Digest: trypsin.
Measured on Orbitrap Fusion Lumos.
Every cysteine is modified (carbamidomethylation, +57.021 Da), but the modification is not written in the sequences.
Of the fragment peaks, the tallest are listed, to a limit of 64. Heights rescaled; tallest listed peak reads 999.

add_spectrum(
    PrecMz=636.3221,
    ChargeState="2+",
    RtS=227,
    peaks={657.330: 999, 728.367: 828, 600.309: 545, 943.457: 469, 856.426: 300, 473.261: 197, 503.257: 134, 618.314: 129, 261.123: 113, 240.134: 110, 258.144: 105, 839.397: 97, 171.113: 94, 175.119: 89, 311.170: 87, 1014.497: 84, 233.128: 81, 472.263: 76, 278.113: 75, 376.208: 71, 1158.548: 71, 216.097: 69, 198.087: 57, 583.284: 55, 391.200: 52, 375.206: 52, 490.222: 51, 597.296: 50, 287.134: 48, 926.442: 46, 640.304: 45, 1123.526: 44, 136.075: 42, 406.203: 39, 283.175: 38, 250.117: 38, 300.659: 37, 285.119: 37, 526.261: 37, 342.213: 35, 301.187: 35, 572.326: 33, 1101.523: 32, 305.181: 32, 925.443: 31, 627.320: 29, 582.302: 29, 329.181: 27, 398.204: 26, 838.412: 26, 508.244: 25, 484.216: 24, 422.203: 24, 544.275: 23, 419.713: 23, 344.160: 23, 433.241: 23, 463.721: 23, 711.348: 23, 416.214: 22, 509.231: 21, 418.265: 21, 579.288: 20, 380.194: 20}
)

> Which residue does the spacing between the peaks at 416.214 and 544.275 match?
The step is 128.061; glutamine (Q) has residue mass 128.059 and matches it.

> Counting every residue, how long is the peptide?
It has 14 residues.

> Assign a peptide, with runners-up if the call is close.
LGSASQAGPPGSSR, almost certain, 99%

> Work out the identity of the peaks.
175.119 (y1); 406.203 (y4); 503.257 (y5); 600.309 (y6); 657.330 (y7); 728.367 (y8); 856.426 (y9); 943.457 (y10); 1014.497 (y11); 1101.523 (y12); 1158.548 (y13); 171.113 (b2); 258.144 (b3); 329.181 (b4); 416.214 (b5); 544.275 (b6); 582.302 (y6-H2O); 583.284 (y6-NH3); 640.304 (y7-NH3); 711.348 (y8-NH3); 838.412 (y9-H2O); 839.397 (y9-NH3); 419.713 (y9-H2O²⁺); 925.443 (y10-H2O); 463.721 (y10-NH3²⁺); 240.134 (b3-H2O); 311.170 (b4-H2O); 398.204 (b5-H2O); 526.261 (b6-H2O); 597.296 (b7-H2O); 301.187 (a4); 627.320 (precursor-H2O²⁺); 198.087 (SQ-H2O internal); 216.097 (SQ internal); 287.134 (ASQ internal)

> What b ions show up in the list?
b2, b3, b4, b5 and b6.